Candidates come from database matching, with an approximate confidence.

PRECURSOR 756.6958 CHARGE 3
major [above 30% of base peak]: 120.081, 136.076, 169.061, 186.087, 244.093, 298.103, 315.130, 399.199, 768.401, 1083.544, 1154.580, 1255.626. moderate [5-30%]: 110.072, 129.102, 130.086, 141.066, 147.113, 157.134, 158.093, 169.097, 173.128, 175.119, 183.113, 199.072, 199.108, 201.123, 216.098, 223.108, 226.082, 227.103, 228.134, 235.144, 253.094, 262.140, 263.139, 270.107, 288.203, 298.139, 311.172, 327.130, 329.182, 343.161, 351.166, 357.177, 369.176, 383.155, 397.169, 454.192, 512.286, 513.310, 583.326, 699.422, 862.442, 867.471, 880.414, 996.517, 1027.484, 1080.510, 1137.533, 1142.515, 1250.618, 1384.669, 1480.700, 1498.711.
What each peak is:
| m/z | ion |
|---|---|
| 147.113 | y1 +K |
| 262.140 | y2 +D |
| 399.199 | y3 +H |
| 512.286 | y4 +I |
| 583.326 | y5 +A |
| 768.401 | y7 +GQ |
| 867.471 | y8 +V |
| 996.517 | y9 +E |
| 1083.544 | y10 +S |
| 1154.580 | y11 +A |
| 1255.626 | y12 +T |
| 1384.669 | y13 +E |
| 1498.711 | y14 +N |
| 186.087 | b2 +AN |
| 315.130 | b3 +E |
| 129.102 | y1-H2O |
| 130.086 | y1-NH3 |
| 1480.700 | y14-H2O |
| 169.061 | b2-NH3 |
| 298.103 | b3-NH3 |
| 397.169 | b4-NH3 |
| 454.192 | b5-NH3 |
| 158.093 | a2 |
| 216.098 | NE-CO internal |
| 226.082 | NE-H2O internal |
| 228.134 | IN internal |
| 244.093 | NE internal |
| 253.094 | HD internal |
| 343.161 | NEV internal |
| 357.177 | INE internal |
| 110.072 | imm. H |
Sequences that fit:
#1 ANEVGDAINETASEVGQAIHDK (near certain, 99%)
Formula: C93H150N28O38 | Error: -0.4 ppm | Intensity explained: 64% | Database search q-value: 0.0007 | Stretches of unproven order: A1-N2, V4-I8, G16-Q17

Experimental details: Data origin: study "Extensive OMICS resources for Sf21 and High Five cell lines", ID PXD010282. Organisms in this study: Spodoptera frugiperda and Trichoplusia ni. The protease here was trypsin. These are deconvoluted peaks, so an ion of higher charge, the precursor included, can appear at its 1+ m/z.